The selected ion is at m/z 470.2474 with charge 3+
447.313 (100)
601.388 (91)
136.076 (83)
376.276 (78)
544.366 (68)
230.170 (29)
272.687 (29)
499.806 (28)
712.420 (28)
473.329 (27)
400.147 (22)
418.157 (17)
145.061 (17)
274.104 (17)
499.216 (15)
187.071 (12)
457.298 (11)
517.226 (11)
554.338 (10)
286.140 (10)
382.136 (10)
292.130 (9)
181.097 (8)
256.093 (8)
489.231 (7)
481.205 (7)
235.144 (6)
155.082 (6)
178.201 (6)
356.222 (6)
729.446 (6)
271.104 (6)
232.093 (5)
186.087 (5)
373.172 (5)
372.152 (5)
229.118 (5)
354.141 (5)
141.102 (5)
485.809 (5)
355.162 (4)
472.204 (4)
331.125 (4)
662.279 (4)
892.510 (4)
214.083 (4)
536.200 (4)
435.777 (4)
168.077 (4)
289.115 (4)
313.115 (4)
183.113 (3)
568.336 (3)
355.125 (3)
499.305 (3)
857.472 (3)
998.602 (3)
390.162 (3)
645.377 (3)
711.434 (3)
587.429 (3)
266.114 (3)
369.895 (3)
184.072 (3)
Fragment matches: 376.276 = y1, 447.313 = y2, 544.366 = y3, 272.687 = y3^2, 601.388 = y4, 729.446 = y5, 892.510 = y6, 145.061 = b2, 232.093 = b3, 289.115 = b4, 418.157 = b5, 517.226 = b6, 712.420 = y5-17, 214.083 = b3-18, 271.104 = b4-18, 400.147 = b5-18, 499.216 = b6-18, 662.279 = b7-18, 390.162 = a5, 489.231 = a6, 155.082 = int GP, 186.087 = int QG, 187.071 = int GE, 229.118 = int EV, 256.093 = int SGE-18, 274.104 = int SGE, 286.140 = int GEV, 292.130 = int YQ, 331.125 = int GSGE, 373.172 = int SGEV, 136.076 = immonium Y, 230.170 = intact tag
Possible peptides:
* SGSGEVYQGPAK[+229.1629]	99%
Modifications: a TMT 6/10/11-plex tag on K12
Precursor error: +0.5 ppm
Matched intensity: 78%
From protein: Peroxisomal multifunctional enzyme type 2 (Hsd17b4, P51660)
Stretches of unproven order: S1-G2

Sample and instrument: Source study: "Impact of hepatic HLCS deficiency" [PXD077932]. Sample origin: Mus musculus. Protease for the digest: trypsin. Instrument: Orbitrap Fusion Lumos, HCD.